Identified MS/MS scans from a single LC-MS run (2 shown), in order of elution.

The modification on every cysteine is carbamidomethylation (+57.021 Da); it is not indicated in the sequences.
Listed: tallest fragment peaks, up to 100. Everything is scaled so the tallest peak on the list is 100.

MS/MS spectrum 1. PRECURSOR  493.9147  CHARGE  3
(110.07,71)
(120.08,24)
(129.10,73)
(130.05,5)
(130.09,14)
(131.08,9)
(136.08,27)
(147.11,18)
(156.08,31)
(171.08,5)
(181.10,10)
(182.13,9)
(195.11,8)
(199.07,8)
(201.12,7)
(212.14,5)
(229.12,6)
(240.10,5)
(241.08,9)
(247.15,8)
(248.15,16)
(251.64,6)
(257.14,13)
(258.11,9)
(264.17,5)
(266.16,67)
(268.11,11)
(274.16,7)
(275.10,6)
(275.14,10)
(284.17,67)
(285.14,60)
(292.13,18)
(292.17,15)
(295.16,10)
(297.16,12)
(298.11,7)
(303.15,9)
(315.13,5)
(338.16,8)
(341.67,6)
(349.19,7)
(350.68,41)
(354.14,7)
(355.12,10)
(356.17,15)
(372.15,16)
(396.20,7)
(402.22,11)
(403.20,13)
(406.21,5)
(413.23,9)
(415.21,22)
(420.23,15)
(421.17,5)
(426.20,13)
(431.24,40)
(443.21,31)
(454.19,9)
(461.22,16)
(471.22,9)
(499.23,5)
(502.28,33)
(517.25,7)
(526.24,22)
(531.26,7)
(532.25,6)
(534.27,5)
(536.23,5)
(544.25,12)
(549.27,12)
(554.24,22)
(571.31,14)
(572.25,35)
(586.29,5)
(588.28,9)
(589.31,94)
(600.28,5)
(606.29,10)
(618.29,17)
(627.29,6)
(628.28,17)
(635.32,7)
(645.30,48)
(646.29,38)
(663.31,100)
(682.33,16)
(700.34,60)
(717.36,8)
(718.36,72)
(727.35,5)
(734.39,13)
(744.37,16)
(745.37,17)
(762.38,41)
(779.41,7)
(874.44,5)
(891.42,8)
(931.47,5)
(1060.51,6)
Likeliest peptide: KYQEGGVESAFHK
Confidence: firm
Elemental formula: C66H98N18O21 | Monoisotopic mass: 1478.7154 Da | Bonds covered: 11 of 12
Annotated peaks: 110.07 = imm(H); 120.08 = imm(F); 129.10 = y1-H2O; 130.09 = y1-NH3; 136.08 = imm(Y); 147.11 = y1; 201.12 = VE-CO internal; 229.12 = VE internal; 240.10 = QE-H2O internal; 251.64 = y4^2; 257.14 = FH-CO internal; 258.11 = QE internal; 264.17 = a2; 266.16 = y2-H2O; 274.16 = b2-H2O; 275.14 = b4^2; 284.17 = y2; 285.14 = FH internal; 292.13 = YQ internal; 292.17 = b2; 295.16 = y5^2; 315.13 = QEG internal; 350.68 = y6-H2O^2; 356.17 = AFH internal; 372.15 = QEGG internal; 402.22 = b3-H2O; 403.20 = b3-NH3; 413.23 = y3-H2O; 420.23 = b3; 421.17 = YQE internal; 431.24 = y3; 443.21 = SAFH internal; 502.28 = y4; 531.26 = b4-H2O; 532.25 = b4-NH3; 549.27 = b4; 588.28 = b5-H2O; 589.31 = y5; 606.29 = b5; 635.32 = a6; 645.30 = b6-H2O; 663.31 = b6; 700.34 = y6-H2O; 718.36 = y6; 734.39 = a7; 744.37 = b7-H2O; 762.38 = b7; 891.42 = b8; 931.47 = y9; 1060.51 = y10

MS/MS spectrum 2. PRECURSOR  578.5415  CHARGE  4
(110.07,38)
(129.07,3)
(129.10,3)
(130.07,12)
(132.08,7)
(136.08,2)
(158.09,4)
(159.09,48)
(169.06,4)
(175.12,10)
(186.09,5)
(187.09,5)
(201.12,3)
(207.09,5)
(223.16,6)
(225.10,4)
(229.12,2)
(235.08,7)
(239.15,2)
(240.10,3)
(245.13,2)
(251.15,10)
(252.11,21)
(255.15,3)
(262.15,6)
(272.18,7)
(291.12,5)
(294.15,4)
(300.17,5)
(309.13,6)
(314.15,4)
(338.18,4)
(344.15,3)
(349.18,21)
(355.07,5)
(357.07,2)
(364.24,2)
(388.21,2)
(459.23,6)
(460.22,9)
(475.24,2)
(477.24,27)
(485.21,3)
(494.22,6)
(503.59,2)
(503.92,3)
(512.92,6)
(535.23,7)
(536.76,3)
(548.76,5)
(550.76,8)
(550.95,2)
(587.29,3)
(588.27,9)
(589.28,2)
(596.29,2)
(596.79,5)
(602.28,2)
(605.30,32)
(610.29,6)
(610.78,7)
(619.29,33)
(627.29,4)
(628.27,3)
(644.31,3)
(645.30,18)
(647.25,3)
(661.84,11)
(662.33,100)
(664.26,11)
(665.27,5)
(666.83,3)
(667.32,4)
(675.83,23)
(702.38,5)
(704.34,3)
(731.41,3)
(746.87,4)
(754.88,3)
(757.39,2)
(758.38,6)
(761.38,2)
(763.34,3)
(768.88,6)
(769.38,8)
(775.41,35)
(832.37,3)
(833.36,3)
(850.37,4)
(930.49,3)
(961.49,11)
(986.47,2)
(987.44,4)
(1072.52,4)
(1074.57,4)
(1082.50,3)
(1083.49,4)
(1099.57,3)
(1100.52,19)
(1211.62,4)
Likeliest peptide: HNGPEEVSHLHLWIGQQSSR
Confidence: firm
Elemental formula: C100H151N33O31 | Monoisotopic mass: 2310.1254 Da | Bonds covered: 16 of 19
Annotated peaks: 110.07 = imm(H); 158.09 = y1-NH3; 159.09 = imm(W); 175.12 = y1; 186.09 = GQ internal; 201.12 = EV-CO internal; 207.09 = SH-H2O internal; 223.16 = HL-CO internal; 225.10 = SH internal; 229.12 = EV internal; 235.08 = b2-NH3; 245.13 = y2-NH3; 251.15 = HL internal; 252.11 = b2; 262.15 = y2; 272.18 = LW-CO internal; 291.12 = b3-H2O; 294.15 = y5-H2O^2; 300.17 = LW internal; 309.13 = b3; 314.15 = GQQ internal; 338.18 = SHL internal; 349.18 = y3; 364.24 = LHL internal; 388.21 = y7^2; 459.23 = y4-H2O; 460.22 = y4-NH3; 475.24 = SHLH internal; 477.24 = y4; 485.21 = b9-H2O^2; 494.22 = b9^2; 512.92 = b13^3; 535.23 = b5; 550.76 = b10^2; 587.29 = y5-H2O; 605.30 = y5; 610.29 = b11-H2O^2; 610.78 = b11-NH3^2; 619.29 = b11^2; 644.31 = y6-H2O; 645.30 = y6-NH3; 647.25 = b6-NH3; 662.33 = y6; 666.83 = b12-H2O^2; 667.32 = b12-NH3^2; 675.83 = b12^2; 757.39 = y7-H2O; 758.38 = y7-NH3; 763.34 = b7; 768.88 = b13^2; 769.38 = b13^2 iso1; 775.41 = y7; 832.37 = b8-H2O; 850.37 = b8; 961.49 = y8; 1072.52 = a10; 1074.57 = y9; 1082.50 = b10-H2O; 1083.49 = b10-NH3; 1100.52 = b10

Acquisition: Material from Homo sapiens was analysed. Fragmentation mode: HCD.